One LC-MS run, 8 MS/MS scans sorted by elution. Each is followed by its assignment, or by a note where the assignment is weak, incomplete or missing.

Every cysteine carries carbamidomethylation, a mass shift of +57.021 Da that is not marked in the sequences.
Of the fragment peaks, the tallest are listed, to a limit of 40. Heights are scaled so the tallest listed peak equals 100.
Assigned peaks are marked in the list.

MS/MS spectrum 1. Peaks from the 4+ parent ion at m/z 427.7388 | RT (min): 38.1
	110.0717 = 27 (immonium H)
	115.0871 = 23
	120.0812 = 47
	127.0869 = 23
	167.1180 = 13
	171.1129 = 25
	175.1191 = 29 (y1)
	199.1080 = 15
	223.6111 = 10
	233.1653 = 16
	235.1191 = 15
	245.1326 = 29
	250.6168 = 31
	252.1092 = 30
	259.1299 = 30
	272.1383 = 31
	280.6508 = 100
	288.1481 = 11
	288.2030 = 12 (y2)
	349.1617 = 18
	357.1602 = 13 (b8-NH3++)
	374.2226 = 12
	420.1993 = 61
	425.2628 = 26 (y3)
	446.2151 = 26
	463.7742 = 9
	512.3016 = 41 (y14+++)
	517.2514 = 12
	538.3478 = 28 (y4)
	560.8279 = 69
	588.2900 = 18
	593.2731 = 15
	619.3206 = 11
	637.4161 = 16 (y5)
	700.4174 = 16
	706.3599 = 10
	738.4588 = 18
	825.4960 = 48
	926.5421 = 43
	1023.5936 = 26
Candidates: {"GDSRSAGVPSRVIHIR picked at isotope +1": 0.90}
Mods: none; Theoretical neutral mass: 1705.9336 Da; Protein match: Polypyrimidine tract-binding protein 1 (PTBP1, P26599); Residues the ladder does not order: G1-D2, S3-R11

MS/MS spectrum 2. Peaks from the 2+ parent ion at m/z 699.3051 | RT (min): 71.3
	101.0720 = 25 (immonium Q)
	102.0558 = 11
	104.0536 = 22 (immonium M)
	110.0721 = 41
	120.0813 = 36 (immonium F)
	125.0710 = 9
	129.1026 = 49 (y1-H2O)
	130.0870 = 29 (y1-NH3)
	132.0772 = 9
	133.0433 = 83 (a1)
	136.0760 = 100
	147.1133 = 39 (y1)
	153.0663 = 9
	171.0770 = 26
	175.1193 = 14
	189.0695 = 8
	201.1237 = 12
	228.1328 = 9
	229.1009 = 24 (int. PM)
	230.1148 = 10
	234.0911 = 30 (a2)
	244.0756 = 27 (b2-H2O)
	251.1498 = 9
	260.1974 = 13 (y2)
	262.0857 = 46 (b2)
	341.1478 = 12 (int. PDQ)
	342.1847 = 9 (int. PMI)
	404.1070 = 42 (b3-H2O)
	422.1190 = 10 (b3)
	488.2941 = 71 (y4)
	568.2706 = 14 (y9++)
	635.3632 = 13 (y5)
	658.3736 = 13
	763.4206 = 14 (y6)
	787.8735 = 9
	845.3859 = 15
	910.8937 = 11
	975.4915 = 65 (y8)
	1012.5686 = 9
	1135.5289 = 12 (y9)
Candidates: {"CTCPDQFPMIK picked at isotope +1": 0.99}
Mods: only the fixed ones; Theoretical neutral mass: 1395.5985 Da; Protein match: GAS2-like protein 1 (GAS2L1, Q99501); Residues the ladder does not order: C1-T2, P4-D5, P8-M9

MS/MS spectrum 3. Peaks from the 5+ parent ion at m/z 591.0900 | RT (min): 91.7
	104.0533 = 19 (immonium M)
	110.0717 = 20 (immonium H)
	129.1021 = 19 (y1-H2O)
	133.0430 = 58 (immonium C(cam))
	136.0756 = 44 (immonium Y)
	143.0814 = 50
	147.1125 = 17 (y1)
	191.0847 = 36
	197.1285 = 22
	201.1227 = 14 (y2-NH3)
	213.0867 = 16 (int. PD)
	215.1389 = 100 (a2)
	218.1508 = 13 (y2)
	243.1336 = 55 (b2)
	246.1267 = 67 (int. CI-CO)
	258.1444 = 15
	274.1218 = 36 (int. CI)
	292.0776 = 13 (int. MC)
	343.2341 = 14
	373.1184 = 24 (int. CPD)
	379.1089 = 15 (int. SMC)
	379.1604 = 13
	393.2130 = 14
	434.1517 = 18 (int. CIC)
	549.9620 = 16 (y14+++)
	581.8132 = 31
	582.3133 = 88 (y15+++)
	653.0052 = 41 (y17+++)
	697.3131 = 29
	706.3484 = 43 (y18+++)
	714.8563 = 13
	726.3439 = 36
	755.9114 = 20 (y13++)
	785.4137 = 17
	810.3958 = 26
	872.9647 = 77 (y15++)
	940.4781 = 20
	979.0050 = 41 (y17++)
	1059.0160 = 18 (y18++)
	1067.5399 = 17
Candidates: {"ELVSMCICPDPHQRPDIGYVHQVAK picked at isotope +2": 0.90}
Mods: only the fixed ones; Theoretical neutral mass: 2948.4095 Da; Protein match: Serine/threonine-protein kinase Nek6 (NEK6, Q9HC98); Residues the ladder does not order: E1-L2, V3-I7, P9-D10, Q13-V23

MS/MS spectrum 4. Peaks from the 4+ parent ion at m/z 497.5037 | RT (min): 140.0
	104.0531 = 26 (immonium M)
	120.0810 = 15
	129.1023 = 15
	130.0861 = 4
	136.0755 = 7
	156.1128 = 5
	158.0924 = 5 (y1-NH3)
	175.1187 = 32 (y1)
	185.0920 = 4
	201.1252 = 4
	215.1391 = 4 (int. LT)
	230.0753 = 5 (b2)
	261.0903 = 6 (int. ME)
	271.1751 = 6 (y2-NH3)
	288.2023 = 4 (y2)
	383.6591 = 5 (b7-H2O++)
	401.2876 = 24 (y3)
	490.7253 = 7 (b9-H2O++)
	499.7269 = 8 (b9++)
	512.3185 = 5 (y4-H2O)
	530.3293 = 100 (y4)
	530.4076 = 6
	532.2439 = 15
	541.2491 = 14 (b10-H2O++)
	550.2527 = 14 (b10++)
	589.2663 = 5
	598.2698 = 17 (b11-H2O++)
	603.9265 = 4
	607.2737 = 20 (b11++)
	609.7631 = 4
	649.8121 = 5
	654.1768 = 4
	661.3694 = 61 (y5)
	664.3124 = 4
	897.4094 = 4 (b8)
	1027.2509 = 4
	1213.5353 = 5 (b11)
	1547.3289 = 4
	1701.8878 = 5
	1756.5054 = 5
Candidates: {"N(deam)NKDSHSLTTNIMEILR": 0.65, "NN(deam)KDSHSLTTNIMEILR": 0.30}
These differ only in where the modification sits.
Protein match: Fibrinogen alpha chain (FGA, P02671)

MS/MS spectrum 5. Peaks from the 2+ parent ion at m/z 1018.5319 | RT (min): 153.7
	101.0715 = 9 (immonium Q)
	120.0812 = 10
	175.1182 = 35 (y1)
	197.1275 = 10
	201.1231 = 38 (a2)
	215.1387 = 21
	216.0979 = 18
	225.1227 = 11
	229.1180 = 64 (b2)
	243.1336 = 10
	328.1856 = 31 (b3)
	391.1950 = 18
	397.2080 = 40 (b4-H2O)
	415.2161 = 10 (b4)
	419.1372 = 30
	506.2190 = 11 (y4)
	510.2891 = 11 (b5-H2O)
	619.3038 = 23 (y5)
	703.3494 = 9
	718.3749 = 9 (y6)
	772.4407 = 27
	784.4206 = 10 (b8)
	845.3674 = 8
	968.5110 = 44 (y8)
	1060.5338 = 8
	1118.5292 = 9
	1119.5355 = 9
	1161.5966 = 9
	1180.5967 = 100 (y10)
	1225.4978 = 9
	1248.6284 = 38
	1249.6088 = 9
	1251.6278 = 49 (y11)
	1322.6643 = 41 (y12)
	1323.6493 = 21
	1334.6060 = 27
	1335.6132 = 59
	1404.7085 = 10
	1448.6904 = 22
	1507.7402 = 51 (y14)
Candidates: {"DLVSLGQAAPDLHVLSEDR picked at isotope +1": 0.99}
Mods: none; Theoretical neutral mass: 2034.0382 Da; Protein match: F-box only protein 32 (FBXO32, Q969P5); Residues the ladder does not order: D1-L2, G6-Q7, P10-D11, L12-H13, S16-D18

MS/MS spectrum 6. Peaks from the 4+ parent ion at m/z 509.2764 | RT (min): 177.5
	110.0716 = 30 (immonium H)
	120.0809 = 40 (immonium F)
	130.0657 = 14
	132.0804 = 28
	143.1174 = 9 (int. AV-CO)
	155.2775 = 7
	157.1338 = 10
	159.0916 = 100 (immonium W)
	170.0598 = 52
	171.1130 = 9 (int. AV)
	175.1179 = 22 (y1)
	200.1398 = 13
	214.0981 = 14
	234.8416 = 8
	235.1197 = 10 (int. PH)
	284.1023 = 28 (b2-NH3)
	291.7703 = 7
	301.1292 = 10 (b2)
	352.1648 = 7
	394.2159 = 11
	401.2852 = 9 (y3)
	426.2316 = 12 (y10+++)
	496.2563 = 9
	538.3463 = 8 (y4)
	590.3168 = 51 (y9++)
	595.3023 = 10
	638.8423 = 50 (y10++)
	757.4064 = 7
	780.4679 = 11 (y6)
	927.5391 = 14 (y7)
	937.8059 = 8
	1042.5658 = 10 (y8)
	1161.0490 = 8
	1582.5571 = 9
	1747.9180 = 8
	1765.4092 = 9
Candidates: {"WNLAAVTPHDFIEHILR picked at isotope +2": 0.99}
Mods: none; Theoretical neutral mass: 2031.0690 Da; Protein match: G1/S-specific cyclin-D2 (CCND2, P30279); Residues the ladder does not order: W1-N2, L3-T7, I12-E13

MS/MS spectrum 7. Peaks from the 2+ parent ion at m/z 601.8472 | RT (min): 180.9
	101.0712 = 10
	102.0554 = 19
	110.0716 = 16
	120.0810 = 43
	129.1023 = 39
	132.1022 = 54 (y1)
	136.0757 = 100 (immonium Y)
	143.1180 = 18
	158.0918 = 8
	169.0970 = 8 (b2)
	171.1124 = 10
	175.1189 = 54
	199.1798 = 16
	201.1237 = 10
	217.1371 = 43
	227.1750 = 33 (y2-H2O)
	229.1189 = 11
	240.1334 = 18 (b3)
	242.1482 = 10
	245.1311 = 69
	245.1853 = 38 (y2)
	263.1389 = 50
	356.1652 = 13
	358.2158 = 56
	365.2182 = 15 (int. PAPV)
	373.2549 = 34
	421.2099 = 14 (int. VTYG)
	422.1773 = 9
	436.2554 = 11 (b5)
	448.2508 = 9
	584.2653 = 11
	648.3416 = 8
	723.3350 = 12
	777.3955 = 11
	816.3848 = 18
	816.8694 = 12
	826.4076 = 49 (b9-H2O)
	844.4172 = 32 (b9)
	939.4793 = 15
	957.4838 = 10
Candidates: {"APAPVTYGSLLL picked at isotope +1": 0.99}
Mods: none; Theoretical neutral mass: 1200.6754 Da; Protein match: AP-5 complex subunit mu-1 (AP5M1, Q9H0R1); Residues the ladder does not order: A1-P2, P4-V5, T6-S9

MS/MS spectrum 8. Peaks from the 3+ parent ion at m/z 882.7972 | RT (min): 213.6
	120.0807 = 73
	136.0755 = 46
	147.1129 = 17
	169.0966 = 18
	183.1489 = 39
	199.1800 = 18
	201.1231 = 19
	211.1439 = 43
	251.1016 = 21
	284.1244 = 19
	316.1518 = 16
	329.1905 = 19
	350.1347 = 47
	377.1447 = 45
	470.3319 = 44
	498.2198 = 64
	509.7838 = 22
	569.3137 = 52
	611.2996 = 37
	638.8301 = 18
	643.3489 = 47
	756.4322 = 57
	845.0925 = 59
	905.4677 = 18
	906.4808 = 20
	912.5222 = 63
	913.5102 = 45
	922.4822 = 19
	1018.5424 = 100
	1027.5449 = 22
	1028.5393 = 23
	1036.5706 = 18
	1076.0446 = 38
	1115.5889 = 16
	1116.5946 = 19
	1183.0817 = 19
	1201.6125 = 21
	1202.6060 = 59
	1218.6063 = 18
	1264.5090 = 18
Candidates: no reliable match

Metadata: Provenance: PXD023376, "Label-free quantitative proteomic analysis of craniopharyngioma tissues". The sample material stems from Homo sapiens. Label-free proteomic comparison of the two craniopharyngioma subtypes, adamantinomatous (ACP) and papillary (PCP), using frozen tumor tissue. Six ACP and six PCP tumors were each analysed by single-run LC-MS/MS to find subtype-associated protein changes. Experimental condition: material: tumor tissue; clinical group: adamantinomatous craniopharyngioma. The peptides result from digestion with trypsin. Spectra were acquired by HCD fragmentation; the instrument was Q Exactive Plus.